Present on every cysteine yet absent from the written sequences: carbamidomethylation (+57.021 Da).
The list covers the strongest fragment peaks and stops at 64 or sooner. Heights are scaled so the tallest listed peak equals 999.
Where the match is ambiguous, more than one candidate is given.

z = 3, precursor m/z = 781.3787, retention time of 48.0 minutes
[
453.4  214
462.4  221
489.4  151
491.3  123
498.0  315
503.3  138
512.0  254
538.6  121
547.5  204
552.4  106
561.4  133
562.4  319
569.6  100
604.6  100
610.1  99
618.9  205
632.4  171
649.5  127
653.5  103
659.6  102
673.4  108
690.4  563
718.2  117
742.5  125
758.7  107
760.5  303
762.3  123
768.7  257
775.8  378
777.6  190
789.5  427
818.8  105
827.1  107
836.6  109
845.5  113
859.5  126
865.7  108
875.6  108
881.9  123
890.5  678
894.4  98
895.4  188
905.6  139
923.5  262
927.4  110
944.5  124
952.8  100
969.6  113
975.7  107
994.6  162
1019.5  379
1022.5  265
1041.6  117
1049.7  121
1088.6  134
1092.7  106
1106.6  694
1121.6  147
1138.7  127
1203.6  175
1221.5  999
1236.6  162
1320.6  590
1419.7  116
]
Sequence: QSRMEKYVVDSETVQANMAR
Confidence in the match: near certain
Matched intensity: 65%
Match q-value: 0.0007
Observed mass: 2341.114 Da
Fragment annotation: 491.3 = y4, 562.4 = y5, 690.4 = y6, 789.5 = y7, 890.5 = y8, 1019.5 = y9, 1106.6 = y10, 1221.5 = y11, 1320.6 = y12, 1419.7 = y13, 503.3 = b4, 632.4 = b5, 760.5 = b6, 923.5 = b7, 462.4 = b7++, 1022.5 = b8, 512.0 = b8++, 1121.6 = b9, 561.4 = b9++, 1236.6 = b10, 618.9 = b10++, 777.6 = b13++, 827.1 = b14++, 673.4 = y6-NH3, 1088.6 = y10-H2O, 1203.6 = y11-H2O, 653.5 = b11-H2O++, 881.9 = b15-H2O++, 775.8 = precursor-H2O+++

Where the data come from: In terms of species, the sample is from Pogona vitticeps. Digest: trypsin. Spectrometer: Orbitrap Fusion Lumos. Fragment tolerance: 0.5 m/z.